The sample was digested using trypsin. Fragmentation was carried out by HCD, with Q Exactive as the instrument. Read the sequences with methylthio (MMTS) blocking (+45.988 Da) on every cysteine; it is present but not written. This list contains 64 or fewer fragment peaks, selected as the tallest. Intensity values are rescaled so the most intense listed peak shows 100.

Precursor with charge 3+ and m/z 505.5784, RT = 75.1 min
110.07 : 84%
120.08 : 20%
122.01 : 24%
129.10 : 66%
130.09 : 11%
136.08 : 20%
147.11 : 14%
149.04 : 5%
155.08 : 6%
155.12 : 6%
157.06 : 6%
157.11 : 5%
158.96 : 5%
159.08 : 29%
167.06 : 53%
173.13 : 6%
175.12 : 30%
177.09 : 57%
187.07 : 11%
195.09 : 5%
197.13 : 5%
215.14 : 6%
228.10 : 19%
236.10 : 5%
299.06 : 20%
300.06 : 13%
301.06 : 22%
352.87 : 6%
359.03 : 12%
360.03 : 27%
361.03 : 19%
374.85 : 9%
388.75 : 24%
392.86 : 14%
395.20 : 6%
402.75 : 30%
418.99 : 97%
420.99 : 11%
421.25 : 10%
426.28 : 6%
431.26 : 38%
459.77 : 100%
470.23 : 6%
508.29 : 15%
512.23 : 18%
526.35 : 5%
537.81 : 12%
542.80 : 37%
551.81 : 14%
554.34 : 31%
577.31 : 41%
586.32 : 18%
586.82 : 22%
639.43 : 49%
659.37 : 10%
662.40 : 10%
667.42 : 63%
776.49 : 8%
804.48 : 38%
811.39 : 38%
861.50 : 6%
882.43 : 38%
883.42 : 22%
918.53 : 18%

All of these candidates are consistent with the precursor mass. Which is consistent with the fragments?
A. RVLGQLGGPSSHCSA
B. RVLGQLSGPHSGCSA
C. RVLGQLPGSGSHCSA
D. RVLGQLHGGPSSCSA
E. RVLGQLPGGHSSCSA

It's D: RVLGQLHGGPSSCSA. For the b and y ions, the match counts are 4 for A, 4 for B, 4 for C, 12 for D and 6 for E.

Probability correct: 0.99
What each peak is: 110.07 (H immonium) | 120.08 (b2-NH3^2+) | 155.08 (GP internal) | 159.08 (y2-H2O) | 177.09 (y2) | 195.09 (HG internal) | 402.75 (b7^2+) | 426.28 (b4) | 431.26 (b8^2+) | 459.77 (b9^2+) | 508.29 (b10^2+) | 526.35 (a5) | 542.80 (b11-H2O^2+) | 551.81 (b11^2+) | 554.34 (b5) | 586.32 (b12-H2O^2+) | 586.82 (b12-H2O^2+ iso1) | 639.43 (a6) | 667.42 (b6) | 776.49 (a7) | 804.48 (b7) | 861.50 (b8) | 918.53 (b9)